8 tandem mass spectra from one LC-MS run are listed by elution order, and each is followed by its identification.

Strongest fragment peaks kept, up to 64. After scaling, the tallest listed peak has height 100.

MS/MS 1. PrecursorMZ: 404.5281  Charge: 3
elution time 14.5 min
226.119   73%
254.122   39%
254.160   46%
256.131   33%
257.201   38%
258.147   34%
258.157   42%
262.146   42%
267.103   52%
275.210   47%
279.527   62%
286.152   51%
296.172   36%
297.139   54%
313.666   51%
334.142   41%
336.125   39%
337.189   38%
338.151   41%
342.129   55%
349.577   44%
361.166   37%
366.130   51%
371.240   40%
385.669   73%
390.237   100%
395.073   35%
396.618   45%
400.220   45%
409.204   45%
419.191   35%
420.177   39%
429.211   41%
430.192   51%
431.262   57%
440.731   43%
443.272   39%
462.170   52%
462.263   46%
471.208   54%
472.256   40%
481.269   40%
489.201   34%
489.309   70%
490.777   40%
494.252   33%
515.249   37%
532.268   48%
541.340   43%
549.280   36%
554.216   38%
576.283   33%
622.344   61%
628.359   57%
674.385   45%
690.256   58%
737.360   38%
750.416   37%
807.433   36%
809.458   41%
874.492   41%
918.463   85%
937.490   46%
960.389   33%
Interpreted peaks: 275.210 (y2), 390.237 (y3), 489.309 (y4), 750.416 (y6), 807.433 (y7), 462.170 (b4), 257.201 (y2-H2O), 918.463 (y8-H2O)
Ranking:
- C[Propionamide]TEGFNVDKK (prob. 90%)
Calculated mass: 1210.5652 Da
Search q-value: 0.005
From protein: Vitronectin (VTN, P04004)
Precursor neutral mass: 1210.562 Da
Order not fixed by the main ion series: C1-E3, F5-N6

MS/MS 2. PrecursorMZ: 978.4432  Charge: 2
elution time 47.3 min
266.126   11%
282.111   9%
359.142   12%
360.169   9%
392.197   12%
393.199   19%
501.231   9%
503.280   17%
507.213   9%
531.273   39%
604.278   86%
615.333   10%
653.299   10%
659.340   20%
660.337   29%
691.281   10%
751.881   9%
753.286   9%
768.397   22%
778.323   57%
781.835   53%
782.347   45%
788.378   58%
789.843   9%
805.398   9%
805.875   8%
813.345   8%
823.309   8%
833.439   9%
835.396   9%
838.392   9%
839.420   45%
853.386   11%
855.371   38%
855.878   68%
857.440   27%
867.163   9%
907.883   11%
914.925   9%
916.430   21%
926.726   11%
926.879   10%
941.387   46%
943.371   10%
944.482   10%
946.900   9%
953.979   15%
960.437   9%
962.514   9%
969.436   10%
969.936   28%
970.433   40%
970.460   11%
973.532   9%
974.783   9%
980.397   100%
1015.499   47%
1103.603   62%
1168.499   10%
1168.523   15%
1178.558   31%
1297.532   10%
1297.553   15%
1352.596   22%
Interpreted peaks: 392.197 (y3), 507.213 (y4), 604.278 (y5), 778.323 (y6), 941.387 (y7), 1168.523 (y9), 1297.553 (y10), 781.835 (y12++), 855.371 (y13++), 531.273 (b4), 659.340 (b5), 788.378 (b6), 916.430 (b7), 1015.499 (b8), 1178.558 (b9), 1352.596 (b10), 503.280 (a4), 969.436 (precursor-H2O++), 969.936 (precursor-NH3++), 266.126 (internal HQ), 855.878 (y13++ M+1), 970.433 (precursor-NH3++ M+1)
Ranking:
- FVFHQEQVYC[Propionamide]PDC[Propionamide]AK (prob. 99%)
Calculated mass: 1954.8706 Da
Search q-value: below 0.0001
Precursor neutral mass: 1954.872 Da
Order not fixed by the main ion series: F1-V2, C13-K15

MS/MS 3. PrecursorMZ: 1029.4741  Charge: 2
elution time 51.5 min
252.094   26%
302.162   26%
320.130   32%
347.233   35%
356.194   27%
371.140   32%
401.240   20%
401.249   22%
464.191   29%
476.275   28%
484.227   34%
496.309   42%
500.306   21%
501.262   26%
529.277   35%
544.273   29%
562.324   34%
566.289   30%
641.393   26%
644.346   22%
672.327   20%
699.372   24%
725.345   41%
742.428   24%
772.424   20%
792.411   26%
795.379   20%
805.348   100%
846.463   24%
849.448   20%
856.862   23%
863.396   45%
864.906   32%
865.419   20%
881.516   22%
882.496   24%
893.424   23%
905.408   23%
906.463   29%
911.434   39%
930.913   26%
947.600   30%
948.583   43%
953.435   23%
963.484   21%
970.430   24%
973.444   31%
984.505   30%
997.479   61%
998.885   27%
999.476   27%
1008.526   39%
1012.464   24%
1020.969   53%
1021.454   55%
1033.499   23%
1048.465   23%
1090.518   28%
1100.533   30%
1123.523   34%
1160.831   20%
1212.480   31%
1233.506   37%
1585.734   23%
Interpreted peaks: 347.233 (y3), 562.324 (y5), 699.372 (y6), 846.463 (y7), 863.396 (y15++), 464.191 (b4), 1212.480 (b11), 1020.969 (precursor-NH3++)
Ranking:
- FGQMLGSNM[Oxidation]TEFHSQISK (prob. 85%)
- FGQM[Oxidation]LGSNMTEFHSQISK (prob. 5%)
These differ only in where the modification sits.
Calculated mass: 2056.9346 Da
From protein: Cytoplasmic dynein 1 heavy chain 1 (DYNC1H1, Q14204)
Precursor neutral mass: 2056.934 Da
Order not fixed by the main ion series: F1-Q3, L5-E11, S14-Q15, I16-K18

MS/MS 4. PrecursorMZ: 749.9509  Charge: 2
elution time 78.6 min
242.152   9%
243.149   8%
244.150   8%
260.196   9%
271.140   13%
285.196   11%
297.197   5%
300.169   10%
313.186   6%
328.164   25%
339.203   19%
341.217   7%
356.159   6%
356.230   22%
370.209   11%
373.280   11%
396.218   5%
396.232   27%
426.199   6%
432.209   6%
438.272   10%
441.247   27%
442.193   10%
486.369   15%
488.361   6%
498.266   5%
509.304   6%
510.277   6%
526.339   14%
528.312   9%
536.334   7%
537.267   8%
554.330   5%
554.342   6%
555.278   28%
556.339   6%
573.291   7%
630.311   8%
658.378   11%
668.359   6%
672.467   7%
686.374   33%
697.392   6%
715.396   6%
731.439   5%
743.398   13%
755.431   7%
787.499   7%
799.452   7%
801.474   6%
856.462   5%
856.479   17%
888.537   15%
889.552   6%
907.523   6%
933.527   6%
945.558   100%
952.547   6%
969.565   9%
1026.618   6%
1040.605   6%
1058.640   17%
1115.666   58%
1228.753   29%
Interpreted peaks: 260.196 (y2), 373.280 (y3), 486.369 (y4), 672.467 (y6), 787.499 (y7), 888.537 (y8), 945.558 (y9), 1058.640 (y10), 1115.666 (y11), 1228.753 (y12), 271.140 (b4), 441.247 (b6), 554.330 (b7), 526.339 (a7), 242.152 (internal ALG), 313.186 (internal AALG), 341.217 (internal LGIG)
Ranking:
- GAAALGIGTDSVILIK (prob. 99%)
Calculated mass: 1497.8766 Da
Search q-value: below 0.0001
From protein: Glutamate decarboxylase 2 (GAD2, Q05329)
Precursor neutral mass: 1497.887 Da
Order not fixed by the main ion series: G1-A4, S11-V12, I15-K16

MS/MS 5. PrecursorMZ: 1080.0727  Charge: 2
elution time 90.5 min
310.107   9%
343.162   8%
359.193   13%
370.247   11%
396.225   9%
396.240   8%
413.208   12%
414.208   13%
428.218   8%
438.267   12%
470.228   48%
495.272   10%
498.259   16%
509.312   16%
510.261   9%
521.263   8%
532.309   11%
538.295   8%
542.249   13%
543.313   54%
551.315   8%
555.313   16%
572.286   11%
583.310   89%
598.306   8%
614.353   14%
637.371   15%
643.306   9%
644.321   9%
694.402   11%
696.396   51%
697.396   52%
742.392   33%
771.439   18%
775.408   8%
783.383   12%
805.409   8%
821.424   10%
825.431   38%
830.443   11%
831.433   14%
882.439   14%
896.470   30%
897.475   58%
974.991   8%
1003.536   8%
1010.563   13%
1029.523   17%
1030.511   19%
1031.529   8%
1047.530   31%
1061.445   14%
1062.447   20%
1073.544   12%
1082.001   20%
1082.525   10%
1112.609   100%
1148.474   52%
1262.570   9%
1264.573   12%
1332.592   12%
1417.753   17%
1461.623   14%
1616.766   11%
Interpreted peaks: 532.309 (y5), 771.439 (y8), 1112.609 (y11), 1417.753 (y14), 572.286 (b5), 742.392 (b7), 1047.530 (b10), 1029.523 (b10-H2O), 1030.511 (b10-NH3)
Ranking:
- INC[Propionamide]VAAVFSAPPFPAAIGSQK (prob. 90%)
Calculated mass: 2158.1245 Da
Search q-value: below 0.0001
From protein: PH and SEC7 domain-containing protein 3 (PSD3, Q9NYI0)
Precursor neutral mass: 2158.131 Da
Order not fixed by the main ion series: I1-A5, A6-V7, F8-A10, P11-F13, P14-A16, I17-K21

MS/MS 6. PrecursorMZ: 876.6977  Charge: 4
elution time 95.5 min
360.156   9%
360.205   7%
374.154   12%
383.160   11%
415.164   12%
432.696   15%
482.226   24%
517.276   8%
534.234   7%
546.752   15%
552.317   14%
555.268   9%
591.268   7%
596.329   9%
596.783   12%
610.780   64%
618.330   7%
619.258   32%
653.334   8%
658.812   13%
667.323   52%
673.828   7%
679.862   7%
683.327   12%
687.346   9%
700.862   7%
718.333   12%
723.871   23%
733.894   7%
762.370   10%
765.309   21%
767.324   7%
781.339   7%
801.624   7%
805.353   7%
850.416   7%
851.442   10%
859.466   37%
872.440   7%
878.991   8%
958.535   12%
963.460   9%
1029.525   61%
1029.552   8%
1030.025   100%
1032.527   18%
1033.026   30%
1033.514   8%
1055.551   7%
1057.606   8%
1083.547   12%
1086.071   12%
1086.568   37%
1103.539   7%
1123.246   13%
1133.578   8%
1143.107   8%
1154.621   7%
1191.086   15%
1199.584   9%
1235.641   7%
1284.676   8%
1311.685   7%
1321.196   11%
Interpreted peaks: 859.466 (y8), 958.535 (y9), 1057.606 (y10), 851.442 (y15++), 1029.525 (y19++), 1086.071 (y20++), 1055.551 (y28+++), 765.309 (b6), 383.160 (b6++), 432.696 (b7++), 963.460 (b8), 482.226 (b8++), 546.752 (b9++), 610.780 (b10++), 667.323 (b11++), 723.871 (b12++), 1311.685 (y24-H2O++), 374.154 (b6-H2O++), 658.812 (b11-NH3++), 872.440 (precursor-NH3++++), 1030.025 (y19++ M+1)
Ranking:
- HTTC[Propionamide]NHVVEQLLPTSAWGTHYVVPTLASQSR (prob. 90%)
Calculated mass: 3502.7416 Da
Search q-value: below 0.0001
From protein: IgGFc-binding protein (FCGBP, Q9Y6R7)
Precursor neutral mass: 3502.762 Da
Order not fixed by the main ion series: H1-T3, C4-H6, P13-A16, W17-Y21, P24-R31

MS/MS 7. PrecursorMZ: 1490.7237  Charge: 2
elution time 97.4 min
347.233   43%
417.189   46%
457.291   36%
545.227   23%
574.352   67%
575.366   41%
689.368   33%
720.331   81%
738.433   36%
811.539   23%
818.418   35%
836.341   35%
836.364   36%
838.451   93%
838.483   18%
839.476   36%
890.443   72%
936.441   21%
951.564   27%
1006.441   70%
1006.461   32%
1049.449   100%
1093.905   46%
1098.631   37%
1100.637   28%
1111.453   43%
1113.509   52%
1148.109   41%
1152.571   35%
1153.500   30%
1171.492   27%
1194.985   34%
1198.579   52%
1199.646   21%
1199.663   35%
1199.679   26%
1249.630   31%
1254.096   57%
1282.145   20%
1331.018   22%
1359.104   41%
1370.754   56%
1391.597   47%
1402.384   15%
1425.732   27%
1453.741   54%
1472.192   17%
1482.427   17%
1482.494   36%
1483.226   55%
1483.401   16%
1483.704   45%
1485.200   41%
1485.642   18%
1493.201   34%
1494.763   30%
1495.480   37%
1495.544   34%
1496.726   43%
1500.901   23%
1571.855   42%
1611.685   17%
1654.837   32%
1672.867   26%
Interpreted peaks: 347.233 (y3), 574.352 (y5), 838.451 (y7), 951.564 (y8), 1098.631 (y9), 1199.663 (y10), 1571.855 (y14), 1672.867 (y15), 1249.630 (y23++), 1049.449 (b9), 1611.685 (b15), 1654.837 (y15-H2O), 1391.597 (b13-H2O), 1006.441 (b19-H2O++), 1113.509 (b21-H2O++)
Ranking:
- [Gln->pyro-Glu]-QELEQHSVDTASTSDAVTFITYVQSLK (prob. 90%)
Calculated mass: 2979.4349 Da
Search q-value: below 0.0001
From protein: Cytoplasmic dynein 1 heavy chain 1 (DYNC1H1, Q14204)
Precursor neutral mass: 2979.433 Da
Order not fixed by the main ion series: Q1-E4, Q5-D9, T10-S12, S14-D15, A16-V17, T21-Y22, V23-Q24, S25-K27

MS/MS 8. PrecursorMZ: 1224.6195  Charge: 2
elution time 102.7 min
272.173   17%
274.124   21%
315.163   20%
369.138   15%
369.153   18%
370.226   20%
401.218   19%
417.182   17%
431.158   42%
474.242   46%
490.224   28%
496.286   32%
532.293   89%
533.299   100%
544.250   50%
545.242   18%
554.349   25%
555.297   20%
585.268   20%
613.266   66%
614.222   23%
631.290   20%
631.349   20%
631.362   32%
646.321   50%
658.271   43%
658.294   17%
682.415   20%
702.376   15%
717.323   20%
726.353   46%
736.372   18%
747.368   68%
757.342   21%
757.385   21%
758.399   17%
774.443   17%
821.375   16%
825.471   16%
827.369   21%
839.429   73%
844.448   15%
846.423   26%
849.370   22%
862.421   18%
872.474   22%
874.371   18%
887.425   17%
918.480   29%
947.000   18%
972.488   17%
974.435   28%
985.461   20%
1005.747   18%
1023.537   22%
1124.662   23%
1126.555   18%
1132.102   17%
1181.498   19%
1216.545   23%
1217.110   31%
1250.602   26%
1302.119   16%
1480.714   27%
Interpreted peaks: 496.286 (y4), 827.369 (y7), 974.435 (y8), 1250.602 (y10), 474.242 (b4), 758.399 (b7), 555.297 (b5-H2O)
Ranking:
- SLC[Propionamide]VVQGLVDIYIFSEDTTFK (prob. 90%)
Calculated mass: 2447.2294 Da
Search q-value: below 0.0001
From protein: Inositol polyphosphate 1-phosphatase (INPP1, P49441)
Precursor neutral mass: 2447.224 Da
Order not fixed by the main ion series: S1-V4, V5-G7, L8-I11, Y12-I13, S15-D17, T18-K21

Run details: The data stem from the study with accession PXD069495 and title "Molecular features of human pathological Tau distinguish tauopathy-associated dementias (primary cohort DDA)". Sample: Homo sapiens. The sample: material: cerebral cortex; clinical group: Alzheimer disease; extract: sarkosyl-insoluble fraction. The digest was prepared with trypsin. The data come from timsTOF Pro.